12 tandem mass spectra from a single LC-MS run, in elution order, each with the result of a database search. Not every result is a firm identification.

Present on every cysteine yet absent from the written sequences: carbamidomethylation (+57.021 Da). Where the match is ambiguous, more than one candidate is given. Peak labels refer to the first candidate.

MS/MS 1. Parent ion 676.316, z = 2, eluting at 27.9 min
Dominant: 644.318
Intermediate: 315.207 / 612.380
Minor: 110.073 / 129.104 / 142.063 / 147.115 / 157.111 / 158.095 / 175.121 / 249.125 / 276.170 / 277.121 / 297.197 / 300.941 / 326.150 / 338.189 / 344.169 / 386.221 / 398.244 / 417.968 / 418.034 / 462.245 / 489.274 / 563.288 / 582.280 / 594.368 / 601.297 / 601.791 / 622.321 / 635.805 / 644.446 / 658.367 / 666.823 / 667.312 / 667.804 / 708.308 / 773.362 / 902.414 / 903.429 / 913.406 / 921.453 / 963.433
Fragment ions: 175.121 [y1], 708.308 [y5], 644.318 [b5], 773.362 [b6], 902.414 [b7], 157.111 [y1-H2O], 158.095 [y1-NH3], 386.221 [y3-CH4SO], 667.312 [precursor-H2O 2+], 667.804 [precursor-NH3 2+]
Proposed sequence: RMQLDEEM[Oxidation]QR
Confidence in the match: favoured, 70%

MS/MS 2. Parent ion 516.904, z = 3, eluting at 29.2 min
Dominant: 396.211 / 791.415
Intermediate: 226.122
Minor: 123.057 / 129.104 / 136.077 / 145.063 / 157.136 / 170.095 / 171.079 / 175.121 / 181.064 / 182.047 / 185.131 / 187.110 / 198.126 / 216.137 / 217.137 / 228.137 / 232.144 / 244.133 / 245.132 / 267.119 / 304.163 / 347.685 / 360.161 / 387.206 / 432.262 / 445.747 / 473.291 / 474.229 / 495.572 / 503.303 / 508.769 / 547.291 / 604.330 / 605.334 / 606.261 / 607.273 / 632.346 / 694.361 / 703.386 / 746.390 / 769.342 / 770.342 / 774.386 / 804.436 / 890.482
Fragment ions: 175.121 [y1], 503.303 [y4], 632.346 [y5], 746.390 [y6]
Proposed sequence: M[Oxidation]EM[Oxidation]EHINENTIR
Confidence in the match: probable, 90%
Mods: oxidation on M1 and oxidation on M3

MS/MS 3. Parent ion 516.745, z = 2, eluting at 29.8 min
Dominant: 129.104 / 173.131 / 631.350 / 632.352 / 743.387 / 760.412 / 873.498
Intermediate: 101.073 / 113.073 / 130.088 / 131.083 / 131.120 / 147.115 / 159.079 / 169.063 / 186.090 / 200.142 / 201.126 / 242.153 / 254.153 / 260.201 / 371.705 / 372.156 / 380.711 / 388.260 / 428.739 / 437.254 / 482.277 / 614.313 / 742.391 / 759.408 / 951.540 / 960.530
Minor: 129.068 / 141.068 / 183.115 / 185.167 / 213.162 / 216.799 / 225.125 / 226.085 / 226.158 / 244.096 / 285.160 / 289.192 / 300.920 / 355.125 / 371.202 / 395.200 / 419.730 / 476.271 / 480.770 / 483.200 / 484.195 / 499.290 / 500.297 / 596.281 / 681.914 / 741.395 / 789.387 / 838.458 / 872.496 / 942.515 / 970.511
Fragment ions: 147.115 [y1], 789.387 [y7], 395.200 [y7 2+], 244.096 [b2], 130.088 [y1-NH3], 201.126 [y2-NH3], 226.085 [b2-H2O]
Proposed sequence: ENPMVDEAK
Confidence in the match: probable, 85%
Mods: none

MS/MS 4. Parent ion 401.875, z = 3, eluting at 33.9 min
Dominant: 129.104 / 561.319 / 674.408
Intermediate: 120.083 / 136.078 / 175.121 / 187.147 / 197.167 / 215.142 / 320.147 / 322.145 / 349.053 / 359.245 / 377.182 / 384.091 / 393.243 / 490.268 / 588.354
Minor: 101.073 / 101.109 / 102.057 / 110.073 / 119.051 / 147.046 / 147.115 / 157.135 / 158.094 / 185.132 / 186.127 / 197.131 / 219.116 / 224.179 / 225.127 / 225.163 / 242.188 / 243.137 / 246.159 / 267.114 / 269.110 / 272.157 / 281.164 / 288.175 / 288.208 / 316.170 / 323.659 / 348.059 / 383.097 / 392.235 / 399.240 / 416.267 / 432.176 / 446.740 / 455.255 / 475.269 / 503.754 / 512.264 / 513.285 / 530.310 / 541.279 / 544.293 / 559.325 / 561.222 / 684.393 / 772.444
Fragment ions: 175.121 [y1], 288.208 [y2], 416.267 [y3], 530.310 [y4], 772.444 [y6], 455.255 [y7 2+], 432.176 [b3], 561.222 [b4], 158.094 [y1-NH3], 399.240 [y3-NH3], 513.285 [y4-NH3], 446.740 [y7-NH3 2+], 512.264 [y8-NH3 2+], 101.073 [immonium Q], 102.057 [immonium E], 110.073 [immonium H], 136.078 [immonium Y]
Proposed sequence: YMHEINQLR
Confidence in the match: secure, 99%
Mods: none

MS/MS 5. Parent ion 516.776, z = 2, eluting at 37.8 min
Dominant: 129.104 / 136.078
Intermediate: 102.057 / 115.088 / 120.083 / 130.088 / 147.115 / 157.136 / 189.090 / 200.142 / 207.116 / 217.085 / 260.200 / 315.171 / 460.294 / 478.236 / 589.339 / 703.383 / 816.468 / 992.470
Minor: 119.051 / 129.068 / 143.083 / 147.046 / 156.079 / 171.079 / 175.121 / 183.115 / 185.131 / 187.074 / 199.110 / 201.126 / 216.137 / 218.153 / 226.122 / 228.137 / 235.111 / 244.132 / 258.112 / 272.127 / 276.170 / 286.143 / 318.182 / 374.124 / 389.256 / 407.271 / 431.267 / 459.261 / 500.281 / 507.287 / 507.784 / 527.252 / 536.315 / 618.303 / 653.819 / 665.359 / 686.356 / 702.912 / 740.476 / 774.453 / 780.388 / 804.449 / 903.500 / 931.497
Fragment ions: 175.121 [y1], 276.170 [y2], 389.256 [y3], 460.294 [y4], 589.339 [y5], 703.383 [y6], 816.468 [y7], 931.497 [y8], 217.085 [b2], 686.356 [y6-NH3], 189.090 [a2], 102.057 [immonium E]
Proposed sequence: TDLNEALTR
Confidence in the match: secure, 99%
Mods: none

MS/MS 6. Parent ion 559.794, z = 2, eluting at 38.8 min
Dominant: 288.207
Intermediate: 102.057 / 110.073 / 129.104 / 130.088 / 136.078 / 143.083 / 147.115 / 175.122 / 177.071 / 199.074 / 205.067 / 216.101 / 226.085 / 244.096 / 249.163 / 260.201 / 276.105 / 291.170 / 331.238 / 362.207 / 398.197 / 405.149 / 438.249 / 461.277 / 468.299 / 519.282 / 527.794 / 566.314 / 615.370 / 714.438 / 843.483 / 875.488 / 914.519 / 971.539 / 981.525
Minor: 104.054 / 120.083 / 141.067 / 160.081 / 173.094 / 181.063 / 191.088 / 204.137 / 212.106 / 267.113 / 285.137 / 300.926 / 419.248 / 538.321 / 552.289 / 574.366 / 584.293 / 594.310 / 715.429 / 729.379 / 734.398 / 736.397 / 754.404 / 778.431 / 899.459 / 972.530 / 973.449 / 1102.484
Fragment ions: 147.115 [y1], 260.201 [y2], 331.238 [y3], 468.299 [y4], 615.370 [y5], 714.438 [y6], 843.483 [y7], 914.519 [y8], 971.539 [y9], 205.067 [b2], 276.105 [b3], 405.149 [b4], 129.104 [y1-H2O], 130.088 [y1-NH3], 141.067 [b2-CH4SO], 212.106 [b3-CH4SO], 177.071 [a2], 527.794 [precursor-CH4SO 2+], 102.057 [immonium E], 104.054 [immonium M], 110.073 [immonium H], 120.083 [immonium F]
Proposed sequence: M[Oxidation]GAEVFHALK
Confidence in the match: secure, 99%
Mods: oxidation on M1

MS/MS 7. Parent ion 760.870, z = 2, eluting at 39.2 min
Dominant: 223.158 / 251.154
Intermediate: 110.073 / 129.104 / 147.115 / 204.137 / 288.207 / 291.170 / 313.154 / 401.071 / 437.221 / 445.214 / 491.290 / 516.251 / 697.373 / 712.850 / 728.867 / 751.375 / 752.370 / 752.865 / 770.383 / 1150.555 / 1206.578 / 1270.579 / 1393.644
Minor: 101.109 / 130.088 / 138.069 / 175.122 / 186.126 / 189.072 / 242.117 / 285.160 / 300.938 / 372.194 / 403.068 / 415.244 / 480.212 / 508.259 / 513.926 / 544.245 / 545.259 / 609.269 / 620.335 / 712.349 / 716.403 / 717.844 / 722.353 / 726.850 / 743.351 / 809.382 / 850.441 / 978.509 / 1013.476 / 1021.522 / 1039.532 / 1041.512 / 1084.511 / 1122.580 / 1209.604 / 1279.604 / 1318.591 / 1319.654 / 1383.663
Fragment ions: 147.115 [y1], 204.137 [y2], 609.269 [y5], 722.353 [y6], 809.382 [y7], 1013.476 [y9], 1084.511 [y10], 1270.579 [y12], 1383.663 [y13], 251.154 [b2], 437.221 [b4], 508.259 [b5], 712.349 [b7], 1041.512 [b10], 129.104 [y1-H2O], 130.088 [y1-NH3], 186.126 [y2-H2O], 1206.578 [y12-CH4SO], 223.158 [a2], 728.867 [precursor-CH4SO 2+], 101.109 [immonium K], 110.073 [immonium H]
Proposed sequence: HIGEAGFSIEM[Oxidation]EGK
Confidence in the match: secure, 99%
Mods: oxidation on M11

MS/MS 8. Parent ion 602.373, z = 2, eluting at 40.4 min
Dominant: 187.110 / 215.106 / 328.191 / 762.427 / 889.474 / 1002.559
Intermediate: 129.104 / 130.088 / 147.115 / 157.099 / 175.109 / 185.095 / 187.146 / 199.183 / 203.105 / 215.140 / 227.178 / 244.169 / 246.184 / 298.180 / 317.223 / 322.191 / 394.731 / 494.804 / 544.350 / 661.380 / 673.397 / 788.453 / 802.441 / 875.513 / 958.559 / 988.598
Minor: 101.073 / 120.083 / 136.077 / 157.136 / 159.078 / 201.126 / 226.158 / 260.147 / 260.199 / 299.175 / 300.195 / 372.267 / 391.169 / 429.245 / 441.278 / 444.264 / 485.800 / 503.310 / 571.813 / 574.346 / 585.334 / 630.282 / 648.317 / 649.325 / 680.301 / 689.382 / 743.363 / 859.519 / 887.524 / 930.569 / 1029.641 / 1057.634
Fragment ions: 147.115 [y1], 246.184 [y2], 317.223 [y3], 689.382 [b6], 788.453 [b7], 394.731 [b7 2+], 887.524 [b8], 444.264 [b8 2+], 958.559 [b9], 1057.634 [b10], 129.104 [y1-H2O], 130.088 [y1-NH3], 300.195 [y3-NH3], 859.519 [y8-H2O], 930.569 [a9], 1029.641 [a10], 120.083 [immonium F]
Proposed sequence: LRGTFNVVAVK
Confidence in the match: uncertain, 50%
Lower-ranked matches: IRGTFNVVAVK - uncertain, 50%
Further peaks fit a co-eluting peptide: DVILTSAMKPK/2 at m/z 601.85, with 215.106 [b2], 244.169 [y2], 328.191 [b3], 372.267 [y3], 441.278 [b4], 503.310 [y4], 574.346 [y5], 661.380 [y6], 762.427 [y7], 875.513 [y8], 988.598 [y9]

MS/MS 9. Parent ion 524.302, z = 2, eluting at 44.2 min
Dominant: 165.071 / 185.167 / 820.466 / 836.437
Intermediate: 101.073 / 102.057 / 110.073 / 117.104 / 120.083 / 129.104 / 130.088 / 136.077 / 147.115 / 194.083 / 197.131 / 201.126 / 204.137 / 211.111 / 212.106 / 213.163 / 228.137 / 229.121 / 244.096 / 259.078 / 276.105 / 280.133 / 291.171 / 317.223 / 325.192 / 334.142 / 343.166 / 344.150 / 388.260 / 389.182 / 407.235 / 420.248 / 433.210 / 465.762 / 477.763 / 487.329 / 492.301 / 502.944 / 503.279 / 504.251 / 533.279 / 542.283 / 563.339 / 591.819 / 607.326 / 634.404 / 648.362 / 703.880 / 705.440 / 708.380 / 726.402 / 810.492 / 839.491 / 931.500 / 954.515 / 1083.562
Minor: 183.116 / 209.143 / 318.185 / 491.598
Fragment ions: 147.115 [y1], 204.137 [y2], 317.223 [y3], 388.260 [y4], 487.329 [y5], 634.404 [y6], 705.440 [y7], 820.466 [y8], 228.137 [b2], 343.166 [b3], 129.104 [y1-H2O], 130.088 [y1-NH3], 931.500 [y9-NH3], 465.762 [y9-H2O 2+], 211.111 [b2-NH3], 318.185 [int(AFV)], 334.142 [int(DAF)], 101.073 [immonium Q], 120.083 [immonium F]
Proposed sequence: VQDAFVAIGK
Confidence in the match: secure, 99%
Mods: none
Further peaks fit a co-eluting peptide: M[Oxidation]QLVEDLYRPYK/3 at m/z 524.28, with 276.105 [b2], 407.235 [y3], 563.339 [y4], 726.402 [y5], 839.491 [y6], 954.515 [y7], 1083.562 [y8]

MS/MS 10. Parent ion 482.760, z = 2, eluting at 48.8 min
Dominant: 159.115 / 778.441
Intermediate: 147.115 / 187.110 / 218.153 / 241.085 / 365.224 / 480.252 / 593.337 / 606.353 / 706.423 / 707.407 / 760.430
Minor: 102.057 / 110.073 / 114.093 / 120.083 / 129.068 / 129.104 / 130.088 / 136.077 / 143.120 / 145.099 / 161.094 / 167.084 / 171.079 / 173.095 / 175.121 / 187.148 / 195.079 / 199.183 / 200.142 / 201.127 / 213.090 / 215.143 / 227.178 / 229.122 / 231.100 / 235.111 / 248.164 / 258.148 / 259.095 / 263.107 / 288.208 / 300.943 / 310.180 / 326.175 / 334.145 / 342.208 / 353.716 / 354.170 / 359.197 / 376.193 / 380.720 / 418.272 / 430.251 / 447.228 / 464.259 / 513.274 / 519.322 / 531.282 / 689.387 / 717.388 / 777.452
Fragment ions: 147.115 [y1], 218.153 [y2], 365.224 [y3], 480.252 [y4], 593.337 [y5], 706.423 [y6], 353.716 [y6 2+], 259.095 [b2], 129.104 [y1-H2O], 130.088 [y1-NH3], 200.142 [y2-H2O], 201.127 [y2-NH3], 241.085 [b2-H2O], 354.170 [b3-H2O], 102.057 [a1], 231.100 [a2], 334.145 [int(DFA)], 342.208 [int(ILD)], 376.193 [int(LDF)], 447.228 [int(LDFA)], 120.083 [immonium F]
Proposed sequence: EEILDFAK
Confidence in the match: secure, 99%
Mods: none

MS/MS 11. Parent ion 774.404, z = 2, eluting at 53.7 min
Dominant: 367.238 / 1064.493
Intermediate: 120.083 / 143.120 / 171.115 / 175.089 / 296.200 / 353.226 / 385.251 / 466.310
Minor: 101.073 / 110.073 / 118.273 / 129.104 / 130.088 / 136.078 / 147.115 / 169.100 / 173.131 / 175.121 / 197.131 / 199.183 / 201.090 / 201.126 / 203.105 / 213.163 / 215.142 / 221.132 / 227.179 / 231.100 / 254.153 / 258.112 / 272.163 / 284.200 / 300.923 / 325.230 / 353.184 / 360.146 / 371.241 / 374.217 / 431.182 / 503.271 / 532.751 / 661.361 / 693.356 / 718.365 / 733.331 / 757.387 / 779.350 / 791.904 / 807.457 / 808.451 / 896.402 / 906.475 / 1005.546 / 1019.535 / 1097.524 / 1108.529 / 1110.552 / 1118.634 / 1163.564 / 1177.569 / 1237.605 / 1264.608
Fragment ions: 147.115 [y1], 503.271 [y4], 779.350 [y6], 1177.569 [y10], 171.115 [b2], 272.163 [b3], 129.104 [y1-H2O], 130.088 [y1-NH3], 254.153 [b3-H2O], 353.226 [b4-H2O], 143.120 [a2], 101.073 [immonium Q]
Proposed sequence: GITVGDLIEM[Oxidation]PQMK
Confidence in the match: probable, 90%
Mods: oxidation on M10

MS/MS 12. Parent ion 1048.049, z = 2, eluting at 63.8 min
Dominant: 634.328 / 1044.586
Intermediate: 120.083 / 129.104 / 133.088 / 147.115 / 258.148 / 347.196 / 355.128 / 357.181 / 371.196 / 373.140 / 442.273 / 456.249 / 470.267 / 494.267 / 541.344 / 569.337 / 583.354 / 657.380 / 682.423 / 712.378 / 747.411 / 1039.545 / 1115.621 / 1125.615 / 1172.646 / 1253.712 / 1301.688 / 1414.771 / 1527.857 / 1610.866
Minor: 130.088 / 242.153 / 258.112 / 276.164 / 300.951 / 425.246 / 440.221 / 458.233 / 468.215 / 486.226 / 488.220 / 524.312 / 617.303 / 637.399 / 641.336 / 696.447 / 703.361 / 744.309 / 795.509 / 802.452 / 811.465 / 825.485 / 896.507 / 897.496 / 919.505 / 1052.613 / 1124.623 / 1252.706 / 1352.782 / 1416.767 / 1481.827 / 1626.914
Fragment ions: 147.115 [y1], 347.196 [y3], 494.267 [y4], 641.336 [y5], 712.378 [y6], 896.507 [y8], 1124.623 [y10], 1252.706 [y11], 373.140 [b3], 486.226 [b4], 744.309 [b6], 129.104 [y1-H2O], 130.088 [y1-NH3], 258.148 [y2-H2O], 355.128 [b3-H2O], 468.215 [b4-H2O], 458.233 [a4], 1039.545 [precursor-NH3 2+], 120.083 [immonium F]
Proposed sequence: EENIEEVKDIAIAFFAEK
Confidence in the match: secure, 99%
Mods: none

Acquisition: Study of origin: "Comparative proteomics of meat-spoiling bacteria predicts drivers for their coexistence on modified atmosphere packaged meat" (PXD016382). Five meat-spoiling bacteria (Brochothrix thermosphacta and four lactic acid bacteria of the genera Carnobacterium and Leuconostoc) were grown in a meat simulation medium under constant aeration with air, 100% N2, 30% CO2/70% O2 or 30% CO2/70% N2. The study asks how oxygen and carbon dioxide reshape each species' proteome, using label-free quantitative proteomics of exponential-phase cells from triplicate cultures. Conditions of this sample: material: bacterial cells; medium: meat simulation medium; time: exponential growth phase. The protein sample was treated with trypsin for digestion. Instrument and fragmentation method: Q Exactive HF-X, HCD.